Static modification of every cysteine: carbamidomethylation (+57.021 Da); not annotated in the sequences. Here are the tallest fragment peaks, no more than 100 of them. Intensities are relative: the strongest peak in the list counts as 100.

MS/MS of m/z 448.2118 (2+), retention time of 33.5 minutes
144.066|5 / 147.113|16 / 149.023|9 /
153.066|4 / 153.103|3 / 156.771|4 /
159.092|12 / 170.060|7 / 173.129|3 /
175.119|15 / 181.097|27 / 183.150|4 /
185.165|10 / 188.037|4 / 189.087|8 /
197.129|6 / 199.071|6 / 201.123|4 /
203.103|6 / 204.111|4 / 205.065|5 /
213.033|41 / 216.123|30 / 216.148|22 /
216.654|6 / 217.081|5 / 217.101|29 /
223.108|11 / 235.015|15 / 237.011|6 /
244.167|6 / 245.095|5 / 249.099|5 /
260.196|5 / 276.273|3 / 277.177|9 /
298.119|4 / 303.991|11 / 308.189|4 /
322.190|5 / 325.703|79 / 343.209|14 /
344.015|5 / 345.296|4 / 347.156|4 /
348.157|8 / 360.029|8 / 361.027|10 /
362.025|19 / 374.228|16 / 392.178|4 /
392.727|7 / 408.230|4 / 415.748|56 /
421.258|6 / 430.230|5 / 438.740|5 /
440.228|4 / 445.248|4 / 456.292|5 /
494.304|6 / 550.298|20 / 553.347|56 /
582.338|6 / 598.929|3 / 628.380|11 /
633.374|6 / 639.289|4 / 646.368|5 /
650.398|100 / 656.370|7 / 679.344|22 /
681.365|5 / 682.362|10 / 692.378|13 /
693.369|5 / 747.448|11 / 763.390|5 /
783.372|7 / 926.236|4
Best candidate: DTEEVFR, 0.90
Chemical formula: C38H58N10O15
Bond coverage: 5 of 6
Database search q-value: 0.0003
Observed mass: 894.409 Da
Ion assignments:
175.12 → y1
322.19 → y2
421.26 → y3
550.30 → y4
679.34 → y5
217.08 → b2
199.07 → b2-H2O
189.09 → a2
Likely interfering peptide: M(ox)PPPLPAR/2 at m/z 447.75, with b2 245.10, y3 343.21, y4 456.29, y5 553.35, y6 650.40, y7 747.45

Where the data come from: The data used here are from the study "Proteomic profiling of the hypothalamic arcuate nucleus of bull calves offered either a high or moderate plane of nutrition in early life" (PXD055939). Sample organism: Bos taurus. The digest was prepared with trypsin. Instrument: Q Exactive HF (fragmentation by HCD).